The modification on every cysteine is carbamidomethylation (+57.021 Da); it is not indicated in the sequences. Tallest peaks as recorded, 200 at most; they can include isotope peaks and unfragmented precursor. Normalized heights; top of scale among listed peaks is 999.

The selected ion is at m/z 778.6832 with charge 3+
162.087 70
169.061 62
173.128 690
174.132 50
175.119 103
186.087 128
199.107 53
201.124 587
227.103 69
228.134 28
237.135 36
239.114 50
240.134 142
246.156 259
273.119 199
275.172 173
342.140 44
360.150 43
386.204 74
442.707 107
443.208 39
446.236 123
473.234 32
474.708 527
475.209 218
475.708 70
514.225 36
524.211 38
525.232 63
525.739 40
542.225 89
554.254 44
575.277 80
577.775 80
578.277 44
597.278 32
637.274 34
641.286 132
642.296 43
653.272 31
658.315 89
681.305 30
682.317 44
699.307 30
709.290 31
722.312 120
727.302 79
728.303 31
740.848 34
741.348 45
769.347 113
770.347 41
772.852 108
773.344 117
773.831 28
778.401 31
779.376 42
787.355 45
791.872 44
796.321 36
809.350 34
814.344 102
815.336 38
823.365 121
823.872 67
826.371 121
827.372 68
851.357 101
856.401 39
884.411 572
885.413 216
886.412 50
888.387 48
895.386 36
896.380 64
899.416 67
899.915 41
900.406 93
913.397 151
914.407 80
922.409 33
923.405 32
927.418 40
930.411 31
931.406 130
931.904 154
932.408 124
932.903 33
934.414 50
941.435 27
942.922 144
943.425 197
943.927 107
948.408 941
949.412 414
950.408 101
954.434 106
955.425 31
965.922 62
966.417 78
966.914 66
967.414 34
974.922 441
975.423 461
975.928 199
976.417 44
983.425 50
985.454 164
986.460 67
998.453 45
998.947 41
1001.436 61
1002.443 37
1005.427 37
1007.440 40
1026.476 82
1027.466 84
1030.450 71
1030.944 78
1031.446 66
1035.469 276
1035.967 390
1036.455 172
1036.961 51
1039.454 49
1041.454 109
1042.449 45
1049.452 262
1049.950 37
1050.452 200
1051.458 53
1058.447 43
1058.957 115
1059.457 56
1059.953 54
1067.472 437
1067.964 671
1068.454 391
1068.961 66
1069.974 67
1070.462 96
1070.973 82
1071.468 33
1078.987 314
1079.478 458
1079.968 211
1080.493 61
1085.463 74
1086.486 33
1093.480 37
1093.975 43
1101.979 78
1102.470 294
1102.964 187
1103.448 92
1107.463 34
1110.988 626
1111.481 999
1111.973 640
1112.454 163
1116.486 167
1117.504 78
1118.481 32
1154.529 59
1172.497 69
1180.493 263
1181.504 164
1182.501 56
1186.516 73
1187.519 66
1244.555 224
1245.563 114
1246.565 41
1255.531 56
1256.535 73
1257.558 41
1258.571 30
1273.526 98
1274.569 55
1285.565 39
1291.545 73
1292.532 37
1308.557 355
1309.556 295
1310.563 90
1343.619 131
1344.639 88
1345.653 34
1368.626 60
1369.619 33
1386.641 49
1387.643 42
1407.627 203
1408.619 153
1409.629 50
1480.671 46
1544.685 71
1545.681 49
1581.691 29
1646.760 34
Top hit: ISGQSSETHVQMTPEM[Oxidation]EAEAR
Confidence: 99%
Mods: oxidation on M16 | Formula: C93H152N28O38S2 | Calculated monoisotopic mass: 2333.0264 Da | Precursor error: +0.6 ppm | Share of listed intensity explained: 70% | Bonds covered: 17 of 20 | From protein: Cytosolic-abundant heat soluble protein 2 (CAHS2, J7MDG6) | Protein positions: 67-87 | Order taken from the database: G3-Q4, S6-E7, A18-E19
Peak annotations: a2 173.128, a2 isotope 174.132, y1 175.119, internal GQ 186.087, internal TP 199.107, b2 201.124, internal PE 227.103, internal VQ 228.134, internal HV 237.135, internal TH 239.114, b3-H2O 240.134, y2 246.156, internal SGQ 273.119, internal SGQS 360.150, b4 386.204, y8-CH4SO++ 442.707, y8-CH4SO++ isotope 443.208, y4 446.236, b5 473.234, y8++ 474.708, y8++ isotope 475.209, y8++ 2nd isotope 475.708, y9++ 525.232, y5 575.277, b11++ 577.775, b11++ isotope 578.277, y6-CH4SO 658.315, y6 722.312, y13-CH4SO++ 740.848, y13-CH4SO++ isotope 741.348, y13++ 772.852, y7-CH4SO 787.355, y14++ 823.365, y14++ isotope 823.872, y7 851.357, y8-CH4SO 884.411, y8-CH4SO isotope 885.413, y8-CH4SO 2nd isotope 886.412, a9 899.416, y16-H2O++ 922.409, b9 927.418, y16++ 931.406, y16++ isotope 931.904, y16++ 2nd isotope 932.408, y16++ 3rd isotope 932.903, y17-CH4SO++ 942.922, y17-CH4SO++ isotope 943.425, y17-CH4SO++ 2nd isotope 943.927, y8 948.408, y8 isotope 949.412, y8 2nd isotope 950.408, y17-H2O++ 965.922, y17-H2O++ isotope 966.417, y17-H2O++ 2nd isotope 966.914, y17-H2O++ 3rd isotope 967.414, y17++ 974.922, y17++ isotope 975.423, y17++ 2nd isotope 975.928, y9-CH4SO 985.454, y9-CH4SO isotope 986.460, b10 1026.476, y19-CH4SO++ 1035.469, y19-CH4SO++ isotope 1035.967, y9 1049.452, y9 isotope 1050.452, y9 2nd isotope 1051.458, y19-H2O++ 1058.447, y19-NH3++ 1058.957, y19-NH3++ isotope 1059.457, y19-NH3++ 2nd isotope 1059.953, y19++ 1067.472, y19++ isotope 1067.964, y20-H2O++ 1101.979, y20-NH3++ 1102.470, y20-NH3++ isotope 1102.964, y20++ 1110.988, y20++ isotope 1111.481, y20++ 2nd isotope 1111.973, y10 1180.493, y10 isotope 1181.504, y10 2nd isotope 1182.501, y11-CH4SO 1244.555, y11-CH4SO isotope 1245.563, y11-CH4SO 2nd isotope 1246.565, y11 1308.557, y11 isotope 1309.556, y11 2nd isotope 1310.563, y12-CH4SO 1343.619, b13-H2O 1368.626, b13-H2O isotope 1369.619, b13 1386.641, b13 isotope 1387.643, y12 1407.627, y12 isotope 1408.619, y12 2nd isotope 1409.629, y13 1544.685, y13 isotope 1545.681

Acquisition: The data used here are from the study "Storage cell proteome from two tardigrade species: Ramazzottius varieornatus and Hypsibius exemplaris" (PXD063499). The study's record names Ramazzottius varieornatus and Hypsibius exemplaris. Experimental condition: material: storage cells; treatment: starved 48 h. Protease: trypsin. MS instrument: Orbitrap Exploris 480 | fragmentation: HCD.